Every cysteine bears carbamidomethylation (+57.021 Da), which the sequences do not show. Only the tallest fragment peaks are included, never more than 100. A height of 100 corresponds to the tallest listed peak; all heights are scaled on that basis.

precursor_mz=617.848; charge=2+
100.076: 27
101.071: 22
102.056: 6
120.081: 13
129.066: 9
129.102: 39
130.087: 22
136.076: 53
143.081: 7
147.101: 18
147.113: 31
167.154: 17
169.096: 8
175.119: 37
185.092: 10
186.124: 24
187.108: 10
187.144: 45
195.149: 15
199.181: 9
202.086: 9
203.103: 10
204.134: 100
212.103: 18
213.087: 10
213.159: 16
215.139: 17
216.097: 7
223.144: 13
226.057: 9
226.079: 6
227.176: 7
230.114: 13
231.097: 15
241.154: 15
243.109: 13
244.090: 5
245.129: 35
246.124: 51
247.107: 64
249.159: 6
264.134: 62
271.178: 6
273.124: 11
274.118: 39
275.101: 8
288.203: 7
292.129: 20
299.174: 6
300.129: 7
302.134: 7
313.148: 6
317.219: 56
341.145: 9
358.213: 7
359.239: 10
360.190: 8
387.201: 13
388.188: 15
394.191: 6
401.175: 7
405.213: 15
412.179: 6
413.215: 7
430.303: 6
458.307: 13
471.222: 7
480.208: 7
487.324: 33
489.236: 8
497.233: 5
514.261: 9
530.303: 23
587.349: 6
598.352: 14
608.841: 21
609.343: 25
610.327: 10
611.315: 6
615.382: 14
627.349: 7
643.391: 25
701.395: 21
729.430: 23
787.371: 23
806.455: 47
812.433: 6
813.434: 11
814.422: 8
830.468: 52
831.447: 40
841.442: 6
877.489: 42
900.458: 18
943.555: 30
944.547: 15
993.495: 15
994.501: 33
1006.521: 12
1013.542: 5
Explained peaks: y1 +K 147.113, y2 +G 204.134, y3 +L 317.219, y4 +L 430.303, y5 +G 487.324, y6 +Q 615.382, y7 +N 729.430, y8 +T 830.468, y9 +L 943.555, b2 +QY 292.129, b3 +L 405.213, y1-H2O 129.102, y1-NH3 130.087, y2-H2O 186.124, y2-NH3 187.108, y6-NH3 598.352, b2-H2O 274.118, b2-NH3 275.101, b3-H2O 387.201, b3-NH3 388.188, b4-NH3 489.236, b7-H2O 787.371, b8-H2O 900.458, b9-H2O 1013.542, a1 101.071, a2 264.134, p-H2O^2+ 608.841, internal-QGL 299.174, internal-NQG 300.129, internal-TNQG 401.175, internal-NQGL 413.215, Imm-Y 136.076, p-H2O^2+ isotope 609.343
Candidate: QYLTNQGLLGK
ID confidence: 99%
Intensity explained: 45%
Backbone bonds with an ion: 9 of 10
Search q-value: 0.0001
Source protein: Cilia- and flagella-associated protein 69 ARM repeats domain-containing protein (CHLRE_03g168200v5, A0A2K3DWV9)
Position in protein: 163-173
Protein's organism: Chlamydomonas reinhardtii
Neutral mass: 1233.681 Da

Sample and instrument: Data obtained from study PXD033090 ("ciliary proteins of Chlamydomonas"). The sample originates from Chlamydomonas reinhardtii. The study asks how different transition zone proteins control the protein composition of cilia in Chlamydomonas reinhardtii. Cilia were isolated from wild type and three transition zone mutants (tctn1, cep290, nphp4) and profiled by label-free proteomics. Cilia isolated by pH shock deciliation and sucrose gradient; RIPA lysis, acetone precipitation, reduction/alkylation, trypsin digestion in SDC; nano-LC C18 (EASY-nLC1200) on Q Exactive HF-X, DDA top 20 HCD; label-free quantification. Recorded for this sample: strain: 21gr (CC-1690, mt+); genotype: wild type; material: cilia. The proteins had been digested by trypsin. Fragmentation method: HCD.